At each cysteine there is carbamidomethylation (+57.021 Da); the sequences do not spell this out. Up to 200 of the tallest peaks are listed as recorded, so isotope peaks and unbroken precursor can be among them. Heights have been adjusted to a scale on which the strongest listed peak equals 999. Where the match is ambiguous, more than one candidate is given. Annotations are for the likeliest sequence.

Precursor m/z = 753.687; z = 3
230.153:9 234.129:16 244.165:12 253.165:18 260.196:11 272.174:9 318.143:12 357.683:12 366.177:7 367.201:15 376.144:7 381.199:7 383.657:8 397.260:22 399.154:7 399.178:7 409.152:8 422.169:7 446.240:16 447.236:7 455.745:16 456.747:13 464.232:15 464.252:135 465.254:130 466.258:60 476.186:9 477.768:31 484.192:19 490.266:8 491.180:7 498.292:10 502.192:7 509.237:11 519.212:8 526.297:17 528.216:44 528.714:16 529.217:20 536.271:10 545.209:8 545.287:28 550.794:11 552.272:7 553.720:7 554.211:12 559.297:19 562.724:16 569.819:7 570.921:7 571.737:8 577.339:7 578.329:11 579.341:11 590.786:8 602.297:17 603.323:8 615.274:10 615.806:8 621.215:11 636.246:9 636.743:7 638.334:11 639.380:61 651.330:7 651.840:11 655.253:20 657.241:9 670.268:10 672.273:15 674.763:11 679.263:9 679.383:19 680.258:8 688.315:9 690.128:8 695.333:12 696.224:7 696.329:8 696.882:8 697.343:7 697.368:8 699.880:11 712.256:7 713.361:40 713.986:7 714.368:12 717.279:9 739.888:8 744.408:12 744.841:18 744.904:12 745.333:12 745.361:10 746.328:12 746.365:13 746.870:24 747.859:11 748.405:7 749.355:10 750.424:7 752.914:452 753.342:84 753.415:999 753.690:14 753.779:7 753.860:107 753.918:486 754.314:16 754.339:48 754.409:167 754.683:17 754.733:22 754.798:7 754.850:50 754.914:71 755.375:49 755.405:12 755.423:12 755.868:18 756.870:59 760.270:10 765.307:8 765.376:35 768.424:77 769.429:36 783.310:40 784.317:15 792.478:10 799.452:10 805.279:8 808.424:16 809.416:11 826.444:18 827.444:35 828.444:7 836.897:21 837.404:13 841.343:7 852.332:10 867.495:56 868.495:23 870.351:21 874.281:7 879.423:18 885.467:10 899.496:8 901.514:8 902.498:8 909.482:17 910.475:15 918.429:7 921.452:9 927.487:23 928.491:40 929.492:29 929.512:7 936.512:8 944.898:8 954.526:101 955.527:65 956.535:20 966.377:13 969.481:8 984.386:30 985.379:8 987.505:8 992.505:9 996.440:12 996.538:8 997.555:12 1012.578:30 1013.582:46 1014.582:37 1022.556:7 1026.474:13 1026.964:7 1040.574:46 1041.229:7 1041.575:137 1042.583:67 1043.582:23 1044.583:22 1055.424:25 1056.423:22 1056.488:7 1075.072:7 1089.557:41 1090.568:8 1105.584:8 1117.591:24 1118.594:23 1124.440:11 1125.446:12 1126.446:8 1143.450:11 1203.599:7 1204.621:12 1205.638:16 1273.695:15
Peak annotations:
mz,ion
260.196,y2 +LK
397.260,y3 +H
526.297,y4 +E
639.380,y5 +L
768.424,y6 +E
867.495,y7 +V
954.526,y8 +S
477.768,y8++
1117.591,y9 +Y
559.297,y9++
1204.621,y10 +S
638.334,y11++ +A
366.177,b3 +LHD
655.253,b5 +CE
783.310,b6 +Q
870.351,b7 +S
984.386,b8 +N
1055.424,b9 +A
528.216,b9++
571.737,b10++ +S
750.424,y6-H2O
936.512,y8-H2O
996.440,y17-NH3++
765.307,b6-H2O
852.332,b7-H2O
966.377,b8-H2O
519.212,b9-H2O++
1124.440,b10-H2O
562.724,b10-H2O++
509.237,internal-ELEH
528.714,b9++ iso1
529.217,b9++ iso2
769.429,y6 iso1
784.317,b6 iso1
868.495,y7 iso1
955.527,y8 iso1
956.535,y8 iso2
1056.423,b9 iso1
1118.594,y9 iso1
1125.446,b10-H2O iso1
1126.446,b10-H2O iso2
Suggested sequence: LHDCEQSNASYSVELEHLK
Assignment confidence: confident, 99%
Lower-ranked matches: n/a
Modifications: only the fixed ones
Molecular formula: C95H147N27O35S
Monoisotopic mass: 2258.0274 Da
Share of listed intensity explained: 17%

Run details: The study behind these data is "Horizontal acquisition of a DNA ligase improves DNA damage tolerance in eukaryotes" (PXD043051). The sample analysed here came from Adineta vaga. Experimental condition: material: whole animal soluble protein extract. The proteins had been digested by trypsin. Instrument | timsTOF Pro.